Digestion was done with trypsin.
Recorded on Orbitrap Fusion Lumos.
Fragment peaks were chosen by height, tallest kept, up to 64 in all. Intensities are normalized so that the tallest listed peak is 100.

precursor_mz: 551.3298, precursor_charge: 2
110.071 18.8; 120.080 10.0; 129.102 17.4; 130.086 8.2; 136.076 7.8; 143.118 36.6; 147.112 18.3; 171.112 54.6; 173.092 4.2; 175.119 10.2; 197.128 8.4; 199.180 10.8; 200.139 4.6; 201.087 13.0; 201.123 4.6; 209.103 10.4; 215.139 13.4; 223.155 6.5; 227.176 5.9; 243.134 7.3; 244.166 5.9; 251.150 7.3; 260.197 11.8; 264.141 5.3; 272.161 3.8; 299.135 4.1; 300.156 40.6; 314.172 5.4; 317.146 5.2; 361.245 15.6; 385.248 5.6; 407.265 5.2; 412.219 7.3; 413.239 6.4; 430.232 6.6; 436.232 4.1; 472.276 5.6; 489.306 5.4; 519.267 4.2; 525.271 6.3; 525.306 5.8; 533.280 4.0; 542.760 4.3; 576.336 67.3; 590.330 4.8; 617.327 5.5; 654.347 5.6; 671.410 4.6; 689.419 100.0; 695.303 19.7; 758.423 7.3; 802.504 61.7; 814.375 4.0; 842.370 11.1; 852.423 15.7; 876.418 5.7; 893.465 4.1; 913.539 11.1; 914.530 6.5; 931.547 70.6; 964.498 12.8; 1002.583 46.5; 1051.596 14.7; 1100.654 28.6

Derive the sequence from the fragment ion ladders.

The precursor at m/z 551.3298 with charge 2+ has a neutral mass of 1100.645 Da.

y series, reading in from the C-terminus, initial value water plus a proton (19.018):
y1 147.112: +128.094 = K
y2 260.197: +113.085 = L/I
y3 361.245: +101.048 = T
y4 489.306: +128.061 = Q
y5 576.336: +87.030 = S
y6 689.419: +113.083 = L/I
y7 802.504: +113.085 = L/I
y8 931.547: +129.043 = E
y9 1002.583: +71.036 = A
Spacing between the final y ion and MH+: 99.07 = V

Series: b; read from: N-terminus; start: a proton (1.007):
b2 171.112: +170.105 = perhaps A + V, or G + L/I (order unknown)
b3 300.156: +129.044 = E
b4 413.239: +113.083 = L/I

VAEIISQTLK matches; calculated mass 1100.644 Da. The ladders do not distinguish L from I.

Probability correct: 99%
Ions assigned: 129.102 is y1-H2O; 130.086 is y1-NH3; 143.118 is a2; 147.112 is y1; 171.112 is b2; 173.092 is internal AE-CO; 197.128 is internal TL-H2O; 199.180 is internal II-CO; 201.087 is internal AE; 201.123 is internal IS; 215.139 is internal TL; 227.176 is internal II; 243.134 is internal EI; 260.197 is y2; 272.161 is a3; 299.135 is internal SQT-H2O; 300.156 is b3; 314.172 is internal AEI; 317.146 is internal SQT; 361.245 is y3; 413.239 is b4; 430.232 is internal ISQT; 472.276 is y4-NH3; 489.306 is y4; 576.336 is y5; 671.410 is y6-H2O; 689.419 is y6; 802.504 is y7; 913.539 is y8-H2O; 931.547 is y8; 1002.583 is y9